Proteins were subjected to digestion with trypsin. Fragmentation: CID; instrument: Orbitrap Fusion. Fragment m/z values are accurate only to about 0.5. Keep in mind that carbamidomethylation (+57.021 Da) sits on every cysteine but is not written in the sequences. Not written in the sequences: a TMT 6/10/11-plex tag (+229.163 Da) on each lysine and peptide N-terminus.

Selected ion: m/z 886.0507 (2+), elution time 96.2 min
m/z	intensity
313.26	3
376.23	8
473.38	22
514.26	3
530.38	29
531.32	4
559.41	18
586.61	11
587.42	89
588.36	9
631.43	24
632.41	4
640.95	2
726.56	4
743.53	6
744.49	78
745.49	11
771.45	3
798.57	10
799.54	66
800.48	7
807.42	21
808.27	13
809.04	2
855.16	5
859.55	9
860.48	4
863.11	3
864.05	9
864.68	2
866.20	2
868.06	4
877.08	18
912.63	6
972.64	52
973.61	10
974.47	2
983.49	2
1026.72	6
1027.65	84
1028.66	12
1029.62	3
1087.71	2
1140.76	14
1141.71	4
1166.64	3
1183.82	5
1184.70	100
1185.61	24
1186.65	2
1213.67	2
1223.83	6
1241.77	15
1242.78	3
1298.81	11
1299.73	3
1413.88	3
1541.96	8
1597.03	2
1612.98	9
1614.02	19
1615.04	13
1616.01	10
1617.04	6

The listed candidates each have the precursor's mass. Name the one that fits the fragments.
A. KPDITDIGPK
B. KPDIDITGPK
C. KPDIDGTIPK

B: KPDIDITGPK.

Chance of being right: 99%
Assignments: y1 (376.23), y2 (473.38), y3 (530.38), y3 iso1 (531.32), a1 (559.41), b1 (587.42), b1 iso1 (588.36), y4 (631.43), y4 iso1 (632.41), y5-H2O (726.56), y5 (744.49), y5 iso1 (745.49), a3 (771.45), b3 (799.54), b3 iso1 (800.48), y6 (859.55), y6 iso1 (860.48), p-H2O++ (877.08), b4 (912.63), y7 (972.64), y7 iso1 (973.61), b5 (1027.65), b5 iso1 (1028.66), y8 (1087.71), b6 (1140.76), b6 iso1 (1141.71), y9-H2O (1166.64), y9 (1184.70), y9 iso1 (1185.61), b7-H2O (1223.83), b7 (1241.77), b7 iso1 (1242.78), b8 (1298.81), b8 iso1 (1299.73)